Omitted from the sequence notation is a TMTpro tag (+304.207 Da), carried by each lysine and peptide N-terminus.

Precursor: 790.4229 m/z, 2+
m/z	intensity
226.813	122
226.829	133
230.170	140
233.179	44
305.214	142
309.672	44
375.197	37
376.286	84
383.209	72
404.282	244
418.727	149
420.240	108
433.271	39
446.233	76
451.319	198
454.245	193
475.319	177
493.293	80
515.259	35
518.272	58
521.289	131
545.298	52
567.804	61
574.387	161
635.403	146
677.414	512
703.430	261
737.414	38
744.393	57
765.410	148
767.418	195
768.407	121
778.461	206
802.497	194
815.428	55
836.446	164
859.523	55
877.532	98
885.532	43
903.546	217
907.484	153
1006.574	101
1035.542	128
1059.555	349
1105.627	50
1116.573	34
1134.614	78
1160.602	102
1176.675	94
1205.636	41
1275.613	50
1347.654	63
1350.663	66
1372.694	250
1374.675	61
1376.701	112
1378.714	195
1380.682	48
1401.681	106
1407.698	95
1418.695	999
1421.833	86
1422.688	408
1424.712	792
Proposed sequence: S(fo)TPFAAQVAAER (prob. 0.90)
Molecular formula: C63[13C]7H111N17[15N]2O22
Mass error: -0.9 ppm
Share of listed intensity explained: 20%
Fragment annotation: 305.214 whole tag | 375.197 y3 | 420.240 b1 | 446.233 y4 | 493.293 a2 | 521.289 b2 | 545.298 y5 | 737.414 a4 | 744.393 y7 | 765.410 b4 | 815.428 y8 | 836.446 b5 | 907.484 b6 | 1035.542 b7 | 1059.555 y10 | 1134.614 b8 | 1160.602 y11 | 1205.636 b9

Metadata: Peptides were produced with trypsin as the protease. The instrument in this experiment was Orbitrap Fusion Lumos.